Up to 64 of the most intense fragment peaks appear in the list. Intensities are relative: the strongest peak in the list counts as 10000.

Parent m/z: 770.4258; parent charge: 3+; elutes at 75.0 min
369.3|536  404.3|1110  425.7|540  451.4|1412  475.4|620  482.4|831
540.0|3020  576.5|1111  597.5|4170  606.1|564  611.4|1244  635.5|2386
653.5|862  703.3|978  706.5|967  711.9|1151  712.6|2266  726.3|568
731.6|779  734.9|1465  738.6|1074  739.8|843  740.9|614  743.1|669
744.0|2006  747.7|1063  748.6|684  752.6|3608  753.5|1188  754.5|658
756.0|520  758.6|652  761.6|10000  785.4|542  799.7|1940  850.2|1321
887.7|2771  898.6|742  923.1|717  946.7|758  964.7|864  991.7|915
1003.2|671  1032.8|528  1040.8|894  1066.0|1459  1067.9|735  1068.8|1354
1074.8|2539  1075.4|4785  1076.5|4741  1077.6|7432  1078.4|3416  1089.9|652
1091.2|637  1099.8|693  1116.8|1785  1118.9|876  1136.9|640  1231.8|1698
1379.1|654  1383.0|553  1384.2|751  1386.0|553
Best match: [TMTpro]-K[TMTpro]ILDDW[Dioxidation]GETC[Carbamidomethyl]K[TMTpro]
Estimated probability: 0.90
Modifications: a TMTpro tag on the N-terminus, a TMTpro tag on K1, dioxidation on W6, carbamidomethylation on C10 and a TMTpro tag on K11
Calculated monoisotopic mass: 2308.2555 Da
Error: +0.0 ppm
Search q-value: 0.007
Protein: Mesencephalic astrocyte-derived neurotrophic factor (MANF, P55145)
Residues: 142-152
Organism: Homo sapiens
Peaks accounted for: 597.5 -> b5^2; 540.0 -> b4^2; 712.6 -> y3; 799.7 -> b8^2; 1116.8 -> y6; 1231.8 -> y7; 734.9 -> b7^2; 451.4 -> y1; 850.2 -> b9^2; 611.4 -> y2; 706.5 -> b6^2; 482.4 -> b3^2; 946.7 -> b3-NH3; 898.6 -> y5; 369.3 -> b1^2

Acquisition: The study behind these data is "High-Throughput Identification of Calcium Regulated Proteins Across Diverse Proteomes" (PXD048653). The material is from Homo sapiens. Sample conditions: strain: HEK293T; material: cell lysate, soluble fraction after heating; treatment: thermal gradient 42-62 °C (PISA). The protease used was trypsin. Recorded with CID fragmentation (instrument: Orbitrap Eclipse). Low-resolution MS/MS; allow 0.5 m/z on fragment masses.